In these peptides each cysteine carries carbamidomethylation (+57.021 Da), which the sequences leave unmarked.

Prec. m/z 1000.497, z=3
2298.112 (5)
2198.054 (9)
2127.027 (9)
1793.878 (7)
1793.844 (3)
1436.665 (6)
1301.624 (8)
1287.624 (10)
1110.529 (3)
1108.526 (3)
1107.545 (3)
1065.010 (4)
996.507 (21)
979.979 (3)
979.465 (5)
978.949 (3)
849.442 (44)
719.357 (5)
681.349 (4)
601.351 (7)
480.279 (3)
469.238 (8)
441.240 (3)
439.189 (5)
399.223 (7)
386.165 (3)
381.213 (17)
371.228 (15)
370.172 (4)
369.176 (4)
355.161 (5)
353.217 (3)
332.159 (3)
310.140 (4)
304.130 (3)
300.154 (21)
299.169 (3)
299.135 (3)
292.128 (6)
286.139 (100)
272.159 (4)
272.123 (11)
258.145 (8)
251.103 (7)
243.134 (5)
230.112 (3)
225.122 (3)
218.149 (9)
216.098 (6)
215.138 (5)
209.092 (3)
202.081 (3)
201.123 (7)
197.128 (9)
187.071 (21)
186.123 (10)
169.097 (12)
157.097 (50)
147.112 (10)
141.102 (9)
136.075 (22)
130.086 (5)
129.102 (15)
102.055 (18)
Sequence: RGEISTNTAGLYGTYKYQFPASNVYAK (90%)
Mods: none | Formula: C136H203N35O42 | Monoisotopic mass: 2998.4825 Da | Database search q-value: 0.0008
Matched peaks:
  102.06 immonium E
  129.10 y1-H2O+
  130.09 y1-NH3+
  136.08 immonium Y
  147.11 y1+
  201.12 y2-NH3+
  218.15 y2+
  230.11 TAG internal
  300.15 GEI internal
  370.17 PASN internal
  381.21 y3+
  469.24 PASNV internal
  480.28 y4+
  681.35 y6+
  849.44 y8+
  996.51 y9+
  1107.55 y10-NH3+
  1287.62 y11+
  1301.62 b24-NH3++

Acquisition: Digestion of the proteins employed trypsin. MS used: Q Exactive. These are deconvoluted peaks, so an ion of higher charge, the precursor included, can appear at its 1+ m/z.